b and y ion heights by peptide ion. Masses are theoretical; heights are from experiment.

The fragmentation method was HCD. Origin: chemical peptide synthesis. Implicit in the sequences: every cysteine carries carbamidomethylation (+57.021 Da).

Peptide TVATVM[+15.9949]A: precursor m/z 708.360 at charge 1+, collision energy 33
201.123	49	b2+
237.090	100	y2+
272.160	33	b3+
336.159	43	y3+
373.208	49	b4+
472.277	7	b5+

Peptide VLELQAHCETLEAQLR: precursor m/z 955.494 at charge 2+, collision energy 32
175.119	10	y1+
213.160	53	b2+
342.202	41	b3+
416.262	10	y3+
487.299	12	y4+
616.341	13	y5+
628.806	47	y10++
728.354	10	y12++
784.896	31	y13++
830.473	11	y7+
849.417	11	y14++
905.959	19	y15++
959.516	33	y8+
1119.546	73	y9+
1256.605	99	y10+
1327.642	100	y11+
1455.701	17	y12+

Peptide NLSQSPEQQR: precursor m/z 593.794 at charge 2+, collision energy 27
175.119	4	y1+
228.134	57	b2+
303.178	5	y2+
315.166	13	b3+
329.169	3	y5++
372.685	2	y6++
431.236	5	y3+
436.715	3	y7++
443.225	5	b4+
480.231	11	y8++
530.257	11	b5+
536.773	5	y9++
560.279	3	y4+
657.331	70	y5+
744.363	72	y6+
872.422	36	y7+
959.454	100	y8+

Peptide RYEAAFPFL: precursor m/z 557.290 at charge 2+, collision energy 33
132.102	5	y1+
279.170	9	y2+
376.223	17	y3+
449.214	2	b3+
520.251	3	b4+
523.292	2	y4+
591.289	33	b5+
738.357	100	b6+
982.478	8	b8+

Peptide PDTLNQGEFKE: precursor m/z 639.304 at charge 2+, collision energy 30
148.060	82	y1+
213.087	94	b2+
276.155	67	y2+
314.135	100	b3+
423.224	59	y3+
427.219	18	b4+
541.262	30	b5+
552.266	11	y4+
609.288	61	y5+
669.320	27	b6+
737.346	20	y6+
851.389	87	y7+
855.384	28	b8+
964.473	37	y8+
1002.453	25	b9+
1065.521	71	y9+
1180.548	72	y10+